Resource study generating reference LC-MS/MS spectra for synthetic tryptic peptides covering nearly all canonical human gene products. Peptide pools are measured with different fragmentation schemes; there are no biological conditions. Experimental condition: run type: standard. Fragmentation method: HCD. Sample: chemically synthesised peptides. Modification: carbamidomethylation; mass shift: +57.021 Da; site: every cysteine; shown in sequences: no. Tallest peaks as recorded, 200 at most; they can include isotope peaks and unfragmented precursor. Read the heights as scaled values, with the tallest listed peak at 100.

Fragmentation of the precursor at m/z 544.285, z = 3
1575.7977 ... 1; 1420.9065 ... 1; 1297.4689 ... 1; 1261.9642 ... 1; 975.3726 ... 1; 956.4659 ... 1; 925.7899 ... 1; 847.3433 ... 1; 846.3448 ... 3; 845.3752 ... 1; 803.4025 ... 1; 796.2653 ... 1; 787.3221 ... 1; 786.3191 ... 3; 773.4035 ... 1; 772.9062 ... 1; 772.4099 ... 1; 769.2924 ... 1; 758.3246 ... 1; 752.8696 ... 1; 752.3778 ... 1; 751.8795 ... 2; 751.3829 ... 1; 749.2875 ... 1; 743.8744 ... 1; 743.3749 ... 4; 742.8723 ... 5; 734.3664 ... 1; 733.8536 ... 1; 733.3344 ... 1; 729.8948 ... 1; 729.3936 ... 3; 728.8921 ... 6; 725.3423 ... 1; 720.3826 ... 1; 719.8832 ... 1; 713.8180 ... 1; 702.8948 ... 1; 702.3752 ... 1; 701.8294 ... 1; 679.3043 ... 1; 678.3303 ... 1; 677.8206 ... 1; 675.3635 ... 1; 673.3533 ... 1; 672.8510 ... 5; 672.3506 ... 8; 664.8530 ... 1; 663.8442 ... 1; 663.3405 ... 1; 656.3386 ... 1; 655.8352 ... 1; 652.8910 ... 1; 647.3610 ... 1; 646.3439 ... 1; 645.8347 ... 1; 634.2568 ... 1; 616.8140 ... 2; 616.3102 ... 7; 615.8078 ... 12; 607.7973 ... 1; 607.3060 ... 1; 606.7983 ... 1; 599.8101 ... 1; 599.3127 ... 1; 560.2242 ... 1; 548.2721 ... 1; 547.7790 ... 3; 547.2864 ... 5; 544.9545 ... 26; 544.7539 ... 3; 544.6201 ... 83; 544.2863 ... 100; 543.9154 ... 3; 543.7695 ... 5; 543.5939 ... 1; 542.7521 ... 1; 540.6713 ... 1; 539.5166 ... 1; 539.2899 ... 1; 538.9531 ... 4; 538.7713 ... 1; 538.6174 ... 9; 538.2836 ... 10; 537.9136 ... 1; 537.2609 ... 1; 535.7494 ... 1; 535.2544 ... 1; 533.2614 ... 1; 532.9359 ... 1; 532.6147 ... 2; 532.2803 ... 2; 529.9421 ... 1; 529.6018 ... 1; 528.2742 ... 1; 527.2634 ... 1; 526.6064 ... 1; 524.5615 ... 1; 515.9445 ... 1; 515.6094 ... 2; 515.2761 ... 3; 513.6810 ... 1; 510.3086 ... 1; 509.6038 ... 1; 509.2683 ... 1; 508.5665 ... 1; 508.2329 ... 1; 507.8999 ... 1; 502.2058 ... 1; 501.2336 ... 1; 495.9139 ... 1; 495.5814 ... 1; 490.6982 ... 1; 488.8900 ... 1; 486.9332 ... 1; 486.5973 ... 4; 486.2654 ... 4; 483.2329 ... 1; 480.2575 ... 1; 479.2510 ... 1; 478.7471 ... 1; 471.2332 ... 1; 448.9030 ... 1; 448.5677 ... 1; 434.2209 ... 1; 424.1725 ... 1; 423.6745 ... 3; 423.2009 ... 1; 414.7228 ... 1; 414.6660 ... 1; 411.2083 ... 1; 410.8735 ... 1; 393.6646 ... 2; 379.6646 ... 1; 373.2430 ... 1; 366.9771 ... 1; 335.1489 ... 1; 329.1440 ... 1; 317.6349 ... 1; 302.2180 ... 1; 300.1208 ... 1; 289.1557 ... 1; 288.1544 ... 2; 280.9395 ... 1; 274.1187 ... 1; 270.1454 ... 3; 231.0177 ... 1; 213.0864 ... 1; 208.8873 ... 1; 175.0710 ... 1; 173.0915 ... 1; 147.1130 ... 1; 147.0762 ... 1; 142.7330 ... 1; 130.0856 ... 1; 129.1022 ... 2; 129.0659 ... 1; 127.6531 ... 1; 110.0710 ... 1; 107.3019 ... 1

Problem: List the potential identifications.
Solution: SSLIHHQRTHTGEK [secure, 99%]

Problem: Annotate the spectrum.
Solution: 110.0710 -> imm H; 129.1022 -> y1-H2O; 130.0856 -> y1-NH3; 147.0762 -> a2; 147.1130 -> y1; 175.0710 -> b2; 270.1454 -> b3-H2O; 288.1544 -> b3; 289.1557 -> b3 iso1; 414.7228 -> y7²⁺; 434.2209 -> y4; 448.5677 -> y11³⁺; 448.9030 -> y11³⁺ iso1; 478.7471 -> y8²⁺; 479.2510 -> y8²⁺ iso1; 486.2654 -> y12³⁺; 486.5973 -> y12³⁺ iso1; 486.9332 -> y12³⁺ iso2; 515.2761 -> y13³⁺; 515.6094 -> y13³⁺ iso1; 515.9445 -> y13³⁺ iso2; 538.2836 -> parent-H2O³⁺; 538.6174 -> parent-H2O³⁺ iso1; 538.7713 -> y9-NH3²⁺; 538.9531 -> parent-H2O³⁺ iso2; 539.2899 -> parent-H2O³⁺ iso3; 544.2863 -> parent³⁺; 544.6201 -> parent³⁺ iso1; 544.9545 -> parent³⁺ iso2; 547.2864 -> y9²⁺; 599.3127 -> b10²⁺; 599.8101 -> b10²⁺ iso1; 606.7983 -> y10-H2O²⁺; 615.8078 -> y10²⁺; 616.3102 -> y10²⁺ iso1; 616.8140 -> y10²⁺ iso2; 647.3610 -> a6; 663.3405 -> y11-H2O²⁺; 663.8442 -> y11-H2O²⁺ iso1; 672.3506 -> y11²⁺; 672.8510 -> y11²⁺ iso1; 673.3533 -> y11²⁺ iso2; 675.3635 -> b6; 719.8832 -> y12-H2O²⁺; 720.3826 -> y12-H2O²⁺ iso1; 728.8921 -> y12²⁺; 729.3936 -> y12²⁺ iso1; 729.8948 -> y12²⁺ iso2; 733.8536 -> b13-H2O²⁺; 734.3664 -> b13-NH3²⁺; 742.8723 -> b13²⁺; 743.3749 -> b13²⁺ iso1; 743.8744 -> b13²⁺ iso2; 772.4099 -> y13²⁺; 772.9062 -> y13²⁺ iso1; 773.4035 -> y13²⁺ iso2; 803.4025 -> b7